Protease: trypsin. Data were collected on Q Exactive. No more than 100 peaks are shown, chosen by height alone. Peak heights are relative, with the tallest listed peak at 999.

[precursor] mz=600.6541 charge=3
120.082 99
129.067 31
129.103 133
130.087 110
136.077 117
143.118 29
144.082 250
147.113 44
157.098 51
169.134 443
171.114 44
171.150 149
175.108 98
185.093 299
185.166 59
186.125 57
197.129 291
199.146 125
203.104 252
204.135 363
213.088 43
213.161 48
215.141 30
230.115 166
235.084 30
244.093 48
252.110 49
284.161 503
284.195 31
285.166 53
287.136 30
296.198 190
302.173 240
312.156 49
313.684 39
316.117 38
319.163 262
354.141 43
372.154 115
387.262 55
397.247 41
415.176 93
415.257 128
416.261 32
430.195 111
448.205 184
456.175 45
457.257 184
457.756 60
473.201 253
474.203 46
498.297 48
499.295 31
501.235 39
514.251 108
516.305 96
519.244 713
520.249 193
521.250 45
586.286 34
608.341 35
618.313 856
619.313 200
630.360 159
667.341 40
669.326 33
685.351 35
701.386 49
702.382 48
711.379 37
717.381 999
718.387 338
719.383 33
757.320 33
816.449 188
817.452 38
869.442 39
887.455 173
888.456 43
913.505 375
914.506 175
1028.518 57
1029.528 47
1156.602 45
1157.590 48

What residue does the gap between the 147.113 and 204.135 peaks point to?
The gap is 57.022, which matches glycine (G), residue mass 57.021.

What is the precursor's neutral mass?
M = (m/z − 1.00728) × 3 = 1798.940 Da.

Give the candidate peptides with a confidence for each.
TTVITQGADPVVVAEDGK (confidence 99%)

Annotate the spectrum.
y1	147.113
y2	204.135
y3	319.163
y4	448.205
y5	519.244
y6	618.313
y7	717.381
y8	816.449
y9	913.505
y9++	457.257
y12	1156.602
b2	203.104
b3	302.173
b4	415.257
b5	516.305
b7	701.386
b9	887.455
y1-H2O	129.103
y1-NH3	130.087
y2-H2O	186.125
y4-H2O	430.195
y5-H2O	501.235
b2-H2O	185.093
b3-H2O	284.161
b4-H2O	397.247
b5-H2O	498.297
b9-H2O	869.442
a2	175.108
a4	387.262
internal GA	129.067
internal VA-CO	143.118
internal PV-CO	169.134
internal VA	171.114
internal VV-CO	171.150
internal VI-CO	185.166
internal PV	197.129
internal VV	199.146
internal DP	213.088
internal VI	213.161
internal IT	215.141
internal TQ	230.115
internal GAD	244.093
internal TQG	287.136
internal PVV	296.198
internal DPV	312.156
internal AED	316.117
internal QGAD	372.154
b3-H2O isotope	285.166
b4 isotope	416.261
y9++ isotope	457.756
y5 isotope	520.249
y5 2nd isotope	521.250
y6 isotope	619.313
y7 isotope	718.387
y8 isotope	817.452
b9 isotope	888.456
y9 isotope	914.506

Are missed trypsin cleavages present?
None were missed.

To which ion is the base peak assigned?
It is y7 at m/z 717.381: the last 7 residues (VVAEDGK), charge 1+.